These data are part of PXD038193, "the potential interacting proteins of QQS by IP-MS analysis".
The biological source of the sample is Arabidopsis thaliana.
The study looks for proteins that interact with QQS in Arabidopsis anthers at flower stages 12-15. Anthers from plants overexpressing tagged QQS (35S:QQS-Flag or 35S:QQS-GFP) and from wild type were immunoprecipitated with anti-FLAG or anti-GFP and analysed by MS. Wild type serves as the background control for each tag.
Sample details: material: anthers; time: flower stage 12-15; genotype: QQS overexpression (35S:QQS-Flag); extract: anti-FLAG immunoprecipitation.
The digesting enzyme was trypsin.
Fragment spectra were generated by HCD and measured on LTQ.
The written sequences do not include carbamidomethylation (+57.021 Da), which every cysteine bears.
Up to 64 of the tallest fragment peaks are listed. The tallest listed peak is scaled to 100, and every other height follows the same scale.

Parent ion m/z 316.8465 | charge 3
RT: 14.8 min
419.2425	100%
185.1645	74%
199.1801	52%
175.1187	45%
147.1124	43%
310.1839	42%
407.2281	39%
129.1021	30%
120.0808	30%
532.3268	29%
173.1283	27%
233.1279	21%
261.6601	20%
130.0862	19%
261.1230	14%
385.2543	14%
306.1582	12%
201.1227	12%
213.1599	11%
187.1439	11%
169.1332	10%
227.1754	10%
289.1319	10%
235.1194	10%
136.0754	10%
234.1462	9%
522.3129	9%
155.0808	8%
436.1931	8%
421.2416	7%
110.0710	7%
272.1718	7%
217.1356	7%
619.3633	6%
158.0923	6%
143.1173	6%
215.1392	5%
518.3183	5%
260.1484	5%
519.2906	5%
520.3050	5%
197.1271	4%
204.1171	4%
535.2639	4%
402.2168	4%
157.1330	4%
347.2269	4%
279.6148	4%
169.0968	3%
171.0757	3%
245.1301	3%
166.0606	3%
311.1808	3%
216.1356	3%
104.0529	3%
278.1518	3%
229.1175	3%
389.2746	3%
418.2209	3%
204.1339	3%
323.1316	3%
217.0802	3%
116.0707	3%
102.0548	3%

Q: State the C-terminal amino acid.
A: Arginine, i.e. R.

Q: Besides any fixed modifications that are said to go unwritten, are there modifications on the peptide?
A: None.

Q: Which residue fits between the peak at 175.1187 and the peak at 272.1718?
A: The step is 97.0531; proline (P) has residue mass 97.0528 and matches it.

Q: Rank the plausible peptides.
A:
1. ITDPHLPR, 0.99

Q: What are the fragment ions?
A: 110.0710 -> H immonium, 158.0923 -> y1-NH3+, 175.1187 -> y1+, 187.1439 -> a2+, 197.1271 -> b2-H2O+, 215.1392 -> b2+, 261.6601 -> y4++, 272.1718 -> y2+, 310.1839 -> y5++, 385.2543 -> y3+, 418.2209 -> y7++, 522.3129 -> y4+, 619.3633 -> y5+

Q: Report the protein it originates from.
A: Acyl-CoA hydrolase 2 (ACH2, F4HU51), residues 268 to 275 (other genes whose proteins hold it: 2).

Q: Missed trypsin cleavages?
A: No site was missed.

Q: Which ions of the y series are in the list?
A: y1, y2, y3, y4, y5 and y7.

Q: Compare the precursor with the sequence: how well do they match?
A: Taking 316.8469 as the calculated m/z, the error equals -1.3 ppm.